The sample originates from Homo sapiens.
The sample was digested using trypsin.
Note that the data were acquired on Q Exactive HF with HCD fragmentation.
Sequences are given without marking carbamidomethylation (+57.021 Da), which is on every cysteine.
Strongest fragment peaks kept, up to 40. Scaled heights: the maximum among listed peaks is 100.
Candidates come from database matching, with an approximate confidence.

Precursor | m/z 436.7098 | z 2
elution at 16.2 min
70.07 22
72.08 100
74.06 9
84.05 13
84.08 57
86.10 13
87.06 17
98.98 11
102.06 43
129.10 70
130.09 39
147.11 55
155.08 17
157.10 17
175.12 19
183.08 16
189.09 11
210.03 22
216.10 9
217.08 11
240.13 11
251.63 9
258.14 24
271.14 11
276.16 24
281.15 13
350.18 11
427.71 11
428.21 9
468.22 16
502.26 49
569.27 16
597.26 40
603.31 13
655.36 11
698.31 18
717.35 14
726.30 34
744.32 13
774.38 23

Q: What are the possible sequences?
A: [Gln->pyro-Glu]-QAEREEK
Match probability: 0.98

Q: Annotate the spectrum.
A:
84.05 a1
84.08 immonium K-NH3
102.06 immonium E
129.10 y1-H2O
130.09 y1-NH3
147.11 y1
155.08 a2
183.08 b2
258.14 y2-H2O
276.16 y2
281.15 y4 2+
427.71 prec-H2O 2+
468.22 b4
569.27 a5
597.26 b5
698.31 a6
726.30 b6

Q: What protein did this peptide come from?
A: Small nuclear ribonucleoprotein-associated proteins B and B' (SNRPB, P14678), residues 58 to 64.

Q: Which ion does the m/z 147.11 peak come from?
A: The peak at m/z 147.11 is assigned to y1, which represents the last residue (K), charge 1+.